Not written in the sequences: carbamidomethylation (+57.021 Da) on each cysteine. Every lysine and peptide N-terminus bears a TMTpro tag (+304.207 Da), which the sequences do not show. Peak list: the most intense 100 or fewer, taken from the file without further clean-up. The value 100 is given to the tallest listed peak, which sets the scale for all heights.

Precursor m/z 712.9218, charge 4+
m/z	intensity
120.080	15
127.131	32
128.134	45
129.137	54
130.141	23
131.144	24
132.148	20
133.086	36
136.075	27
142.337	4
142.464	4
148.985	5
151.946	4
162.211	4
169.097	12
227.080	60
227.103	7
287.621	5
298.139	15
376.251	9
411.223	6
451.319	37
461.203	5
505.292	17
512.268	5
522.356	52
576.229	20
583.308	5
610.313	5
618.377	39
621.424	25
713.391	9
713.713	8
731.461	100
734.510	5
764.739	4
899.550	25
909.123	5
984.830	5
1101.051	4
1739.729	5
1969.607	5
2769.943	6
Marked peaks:
451.319  y1
522.356  y2
621.424  y3
734.510  y4
376.251  b1
505.292  b2
618.377  b3
731.461  b4
899.550  b6
169.097  int PA
227.103  int PE
298.139  int PEA
411.223  int PEAL
461.203  int PAYE
576.229  int PAYED
136.075  Y immonium
127.131  tag reporter
128.134  tag reporter
129.137  tag reporter
130.141  tag reporter
131.144  tag reporter
132.148  tag reporter
Matches:
  AEILPAYEDILTPEALALVAK: 0.90
Molecular formula: C120[13C]14H220N24[15N]4O38 | Precursor mass error: +3.0 ppm | Backbone bonds with an ion: 9 of 20 | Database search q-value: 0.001 | Residues whose order the peaks leave open: P5-A6, Y7-A17

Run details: Digestion protease: trypsin. The instrument was Orbitrap Exploris 480. Processing: isotope clusters collapsed and converted to charge 1; other peaks left as measured.